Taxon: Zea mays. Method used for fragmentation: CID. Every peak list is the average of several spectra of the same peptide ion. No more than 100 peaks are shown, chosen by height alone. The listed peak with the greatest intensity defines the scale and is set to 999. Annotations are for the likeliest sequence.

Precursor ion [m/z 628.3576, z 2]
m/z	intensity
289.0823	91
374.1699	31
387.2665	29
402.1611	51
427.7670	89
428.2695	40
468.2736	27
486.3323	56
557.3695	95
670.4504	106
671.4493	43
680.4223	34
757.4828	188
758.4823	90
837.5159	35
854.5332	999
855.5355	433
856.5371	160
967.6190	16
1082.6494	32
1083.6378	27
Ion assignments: 387.2665 -> y(3) | 486.3323 -> y(4) | 557.3695 -> y(5) | 670.4504 -> y(6) | 757.4828 -> y(7) | 854.5332 -> y(8) | 427.7670 -> y(8) 2+ | 967.6190 -> y(9) | 1082.6494 -> y(10) | 289.0823 -> b(2) | 402.1611 -> b(3) | 837.5159 -> y(8)-NH3 | 374.1699 -> a(3) | 468.2736 -> int PSLAV | 428.2695 -> y(8) 2+ isotope | 671.4493 -> y(6) isotope | 758.4823 -> y(7) isotope | 855.5355 -> y(8) isotope | 856.5371 -> y(8) 2nd isotope | 1083.6378 -> y(10) isotope
Suggested sequence: [Acetyl]-MDLPSLAVVLR
Probability: 0.99
Mods: acetylation on the N-terminus | Chemical formula: C56H98N14O16S | Theoretical neutral mass: 1254.7006 Da | Explained intensity: 99% | Residues the ladder does not order: V9-R11